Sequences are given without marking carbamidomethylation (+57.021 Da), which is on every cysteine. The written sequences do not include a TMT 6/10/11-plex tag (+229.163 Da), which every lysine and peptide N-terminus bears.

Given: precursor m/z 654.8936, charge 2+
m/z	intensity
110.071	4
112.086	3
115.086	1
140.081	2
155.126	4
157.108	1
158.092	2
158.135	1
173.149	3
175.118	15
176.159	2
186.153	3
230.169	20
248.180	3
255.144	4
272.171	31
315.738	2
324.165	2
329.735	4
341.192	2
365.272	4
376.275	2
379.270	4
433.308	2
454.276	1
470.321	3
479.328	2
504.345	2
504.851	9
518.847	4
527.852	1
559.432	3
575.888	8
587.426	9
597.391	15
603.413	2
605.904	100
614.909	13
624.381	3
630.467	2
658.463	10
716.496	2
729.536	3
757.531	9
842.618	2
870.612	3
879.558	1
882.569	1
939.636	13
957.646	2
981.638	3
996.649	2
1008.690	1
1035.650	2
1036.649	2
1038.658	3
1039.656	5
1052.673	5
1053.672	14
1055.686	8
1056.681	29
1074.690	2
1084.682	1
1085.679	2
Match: KAVLS(+79.97)PR - confident
Chemical formula: C50[13C]8H104N13[15N]2O16P | Intensity explained: 57% | Cleavages seen: 6 of 6 | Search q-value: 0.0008 | Measured neutral mass: 1307.773 Da
Annotated peaks: 175.12 y1, 272.17 y2, 587.43 b1, 658.46 b2, 757.53 b3, 870.61 b4, 157.11 y1-H2O, 158.09 y1-NH3, 255.14 y2-NH3, 341.19 y3-H3PO4, 454.28 y4-H3PO4, 624.38 y6-H3PO4, 939.64 b5-H3PO4, 470.32 b5-H3PO4^2, 518.85 b6-H3PO4^2, 559.43 a1, 630.47 a2, 729.54 a3, 842.62 a4, 605.90 precursor-H3PO4^2, 112.09 imm(R-NH3), 230.17 tag ion

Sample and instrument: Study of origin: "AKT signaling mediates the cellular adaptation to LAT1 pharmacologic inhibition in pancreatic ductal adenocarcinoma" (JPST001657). Species sampled: Homo sapiens. The study asks how pancreatic cancer cells adapt to pharmacologic inhibition of the amino acid transporter LAT1. MIA PaCa-2 cells were treated with the LAT1 inhibitor JPH203, and a second experiment combined it with the AKT inhibitor MK-2206. Each experiment is one TMT-multiplexed set: the phosphoproteomics set was enriched by IMAC and run as several fractions, and the combination set was run as two runs. Protein cleavage by trypsin. Instrument = Q Exactive.